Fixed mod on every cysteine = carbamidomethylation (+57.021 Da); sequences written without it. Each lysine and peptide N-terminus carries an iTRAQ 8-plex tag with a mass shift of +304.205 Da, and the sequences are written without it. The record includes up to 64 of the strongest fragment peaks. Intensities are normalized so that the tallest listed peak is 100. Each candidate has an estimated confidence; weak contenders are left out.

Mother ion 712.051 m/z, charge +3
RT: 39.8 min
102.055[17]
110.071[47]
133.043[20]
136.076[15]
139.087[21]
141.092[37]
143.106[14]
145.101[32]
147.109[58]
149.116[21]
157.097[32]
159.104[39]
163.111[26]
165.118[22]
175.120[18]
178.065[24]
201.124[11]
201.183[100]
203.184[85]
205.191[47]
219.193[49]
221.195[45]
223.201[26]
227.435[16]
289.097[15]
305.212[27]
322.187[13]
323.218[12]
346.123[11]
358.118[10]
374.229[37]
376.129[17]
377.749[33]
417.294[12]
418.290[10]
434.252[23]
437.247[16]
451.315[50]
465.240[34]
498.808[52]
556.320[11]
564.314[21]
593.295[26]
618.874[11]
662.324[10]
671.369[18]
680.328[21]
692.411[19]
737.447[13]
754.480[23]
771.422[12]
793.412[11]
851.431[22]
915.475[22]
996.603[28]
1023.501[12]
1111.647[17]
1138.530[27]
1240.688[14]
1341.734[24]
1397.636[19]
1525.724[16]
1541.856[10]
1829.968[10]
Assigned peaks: y5++ = 498.808 | y1 = 451.315 | b1 = 465.240 | y3++ = 377.749 | y5 = 996.603 | cleaved tag = 305.212 | b7 = 1138.530 | b2 = 593.295 | y8 = 1341.734 | y3 = 754.480 | b3 = 680.328 | Imm-C(cam) = 133.043 | y8++ = 671.369 | Imm-E = 102.055 | y6 = 1111.647 | a1 = 437.247 | y7 = 1240.688 | y3-NH3 = 737.447 | y10++ = 771.422 | b6 = 1023.501 | TED internal = 346.123 | b4 = 793.412 | y6++ = 556.320 | b3-H2O = 662.324 | y10 = 1541.856
ID: CQSLTEDLEFRK (confidence 99%)
Modifications: only the fixed ones
Formula: C78[13C]14H152N24[15N]2O29S
Calculated monoisotopic mass: 2133.1350 Da
Explained intensity: 33%
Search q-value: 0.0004

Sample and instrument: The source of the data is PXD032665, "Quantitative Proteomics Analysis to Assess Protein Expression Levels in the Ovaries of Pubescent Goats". The biological material was derived from Capra hircus. Conditions of this sample: strain: Anhui white goat; material: ovary; itraq mix: prepubertal and pubertal ovaries. The proteins were cleaved with trypsin. Note that the instrument was Q Exactive HF.